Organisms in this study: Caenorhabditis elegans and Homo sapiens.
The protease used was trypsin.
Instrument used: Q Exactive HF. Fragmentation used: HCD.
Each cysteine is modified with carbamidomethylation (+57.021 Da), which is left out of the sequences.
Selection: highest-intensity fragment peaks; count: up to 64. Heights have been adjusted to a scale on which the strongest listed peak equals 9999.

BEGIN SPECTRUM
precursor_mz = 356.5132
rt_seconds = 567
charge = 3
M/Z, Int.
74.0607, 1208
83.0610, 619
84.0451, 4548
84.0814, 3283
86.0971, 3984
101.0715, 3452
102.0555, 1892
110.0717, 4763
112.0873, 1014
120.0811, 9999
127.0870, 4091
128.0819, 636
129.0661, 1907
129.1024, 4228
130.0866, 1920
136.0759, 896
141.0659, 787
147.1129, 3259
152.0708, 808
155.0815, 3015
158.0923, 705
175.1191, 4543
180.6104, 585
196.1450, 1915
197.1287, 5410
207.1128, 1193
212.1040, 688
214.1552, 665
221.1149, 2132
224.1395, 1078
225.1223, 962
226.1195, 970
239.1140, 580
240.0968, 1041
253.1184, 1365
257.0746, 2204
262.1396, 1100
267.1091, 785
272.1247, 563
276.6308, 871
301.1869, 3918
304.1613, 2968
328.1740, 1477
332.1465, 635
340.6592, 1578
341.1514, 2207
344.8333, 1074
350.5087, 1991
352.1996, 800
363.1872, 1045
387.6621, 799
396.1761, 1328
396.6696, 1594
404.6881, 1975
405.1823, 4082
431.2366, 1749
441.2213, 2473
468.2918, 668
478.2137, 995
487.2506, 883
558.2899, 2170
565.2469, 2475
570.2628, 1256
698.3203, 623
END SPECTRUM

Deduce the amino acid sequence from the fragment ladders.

At charge 3+, a precursor m/z of 356.5132 gives a neutral mass of 1066.518 Da.

For the y series, read from the C-terminus and start from water plus a proton (19.018):
y1 175.1191: +156.1013 = R
y2 304.1613: +129.0422 = E
y3 441.2213: +137.0600 = H
y4 570.2628: +129.0415 = E
y5 698.3203: +128.0575 = Q
Subtracting the last y ion from MH+: 369.20 = residues not identified by this step

That gives <gap 369.20>QEHER; these steps do not settle the rest.

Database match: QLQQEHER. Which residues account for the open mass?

369.20 = QLQ (calculated 369.201)
Peptide mass: 1066.516 Da (calculated).

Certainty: near certain
Annotation:
immonium H: 110.0717
immonium E-H2O: 84.0451
y1: 175.1191
y6-NH3 2+: 405.1823
immonium L/I: 86.0971
a1: 101.0715
y2: 304.1613
y3: 441.2213
y5-NH3 2+: 341.1514
y3 2+: 221.1149
precursor-H2O 3+: 350.5087
y6-H2O 2+: 404.6881
immonium E: 102.0555
y5-H2O 2+: 340.6592
y4: 570.2628
b2-H2O: 224.1395
immonium R-NH3: 112.0873
b2-NH3: 225.1223
y4-H2O 2+: 276.6308
b3-H2O: 352.1996
y1-NH3: 158.0923
a2: 214.1552
y5: 698.3203